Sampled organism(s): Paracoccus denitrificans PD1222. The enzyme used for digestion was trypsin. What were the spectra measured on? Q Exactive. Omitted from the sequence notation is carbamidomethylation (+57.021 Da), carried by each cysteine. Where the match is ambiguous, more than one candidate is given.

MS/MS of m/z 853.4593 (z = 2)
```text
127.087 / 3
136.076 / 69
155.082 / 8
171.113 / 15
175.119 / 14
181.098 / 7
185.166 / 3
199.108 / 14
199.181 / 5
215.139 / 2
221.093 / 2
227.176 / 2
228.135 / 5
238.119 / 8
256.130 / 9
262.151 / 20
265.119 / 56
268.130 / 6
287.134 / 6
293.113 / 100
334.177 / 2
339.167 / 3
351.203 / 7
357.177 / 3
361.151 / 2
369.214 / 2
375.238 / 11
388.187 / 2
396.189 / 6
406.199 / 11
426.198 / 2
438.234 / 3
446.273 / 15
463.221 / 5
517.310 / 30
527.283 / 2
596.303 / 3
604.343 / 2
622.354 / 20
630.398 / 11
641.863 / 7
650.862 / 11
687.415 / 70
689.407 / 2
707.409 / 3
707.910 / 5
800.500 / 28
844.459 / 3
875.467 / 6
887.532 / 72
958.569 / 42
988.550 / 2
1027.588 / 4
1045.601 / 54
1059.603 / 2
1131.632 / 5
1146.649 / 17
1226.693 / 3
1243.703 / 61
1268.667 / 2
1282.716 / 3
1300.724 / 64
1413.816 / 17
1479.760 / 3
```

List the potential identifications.
YELGPTSASLGIAALSR
Confidence: 99%
Runners-up: none in contention

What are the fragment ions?
internal-GP-CO	127.09
immonium Y	136.08
internal-GP	155.08
internal-LG	171.11
y1	175.12
internal-PT-H2O	181.10
internal-PT	199.11
internal-GPT-H2O	238.12
internal-GPT	256.13
y2	262.15
a2	265.12
b2	293.11
internal-PTSA	357.18
internal-LGPT	369.21
y3	375.24
b3-H2O	388.19
b3	406.20
y4	446.27
b4	463.22
y5	517.31
y13 2+	622.35
y6	630.40
y14-H2O 2+	641.86
y14 2+	650.86
y7	687.42
y15 2+	707.41
y8	800.50
prec-H2O 2+	844.46
y9	887.53
y10	958.57
y11-H2O	1027.59
y11	1045.60
y12	1146.65
y13	1243.70
y14-H2O	1282.72
y14	1300.72
y15	1413.82

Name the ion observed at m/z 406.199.
That peak, m/z 406.199, is b3: the first 3 residues (YEL), charge 1+.

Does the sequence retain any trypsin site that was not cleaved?
Zero.

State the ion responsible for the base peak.
The signal at m/z 293.113 is annotated b2: the first 2 residues (YE), charge 1+.